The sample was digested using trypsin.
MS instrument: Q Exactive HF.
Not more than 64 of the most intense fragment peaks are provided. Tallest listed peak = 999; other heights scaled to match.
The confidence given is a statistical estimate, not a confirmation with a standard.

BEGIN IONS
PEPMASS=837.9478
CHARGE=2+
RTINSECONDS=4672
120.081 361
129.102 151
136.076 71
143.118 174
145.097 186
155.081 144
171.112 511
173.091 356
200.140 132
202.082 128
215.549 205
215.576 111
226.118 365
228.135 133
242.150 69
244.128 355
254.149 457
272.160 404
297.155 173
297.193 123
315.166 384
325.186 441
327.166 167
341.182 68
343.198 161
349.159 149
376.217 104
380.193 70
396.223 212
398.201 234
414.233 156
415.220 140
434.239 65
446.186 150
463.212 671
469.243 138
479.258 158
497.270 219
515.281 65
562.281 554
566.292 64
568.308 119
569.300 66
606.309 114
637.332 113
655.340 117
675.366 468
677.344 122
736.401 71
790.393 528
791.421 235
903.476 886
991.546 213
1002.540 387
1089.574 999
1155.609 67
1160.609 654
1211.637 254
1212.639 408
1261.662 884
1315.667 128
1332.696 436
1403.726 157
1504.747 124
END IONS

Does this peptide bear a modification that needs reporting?
Nope.

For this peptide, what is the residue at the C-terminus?
That is lysine (K).

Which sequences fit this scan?
VATAATASVLDIVNSDK, probability 0.99

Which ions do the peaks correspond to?
y1-H2O 129.10 | a2 143.12 | internal AT-CO 145.10 | internal AT-H2O 155.08 | b2 171.11 | internal AT 173.09 | internal NS 202.08 | y2-H2O 244.13 | b3-H2O 254.15 | b3 272.16 | internal ATAA 315.17 | b4-H2O 325.19 | b4 343.20 | b5-H2O 396.22 | b5 414.23 | internal SVLD 415.22 | y4-NH3 446.19 | y4 463.21 | b6-H2O 497.27 | b6 515.28 | y5 562.28 | b7-H2O 568.31 | b8-H2O 655.34 | y6 675.37 | y7 790.39 | y8 903.48 | y9 1002.54 | y10 1089.57 | y11 1160.61 | y12 1261.66 | y13-NH3 1315.67 | y13 1332.70 | y14 1403.73

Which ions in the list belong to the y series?
y4, y5, y6, y7, y8, y9, y10, y11, y12, y13 and y14.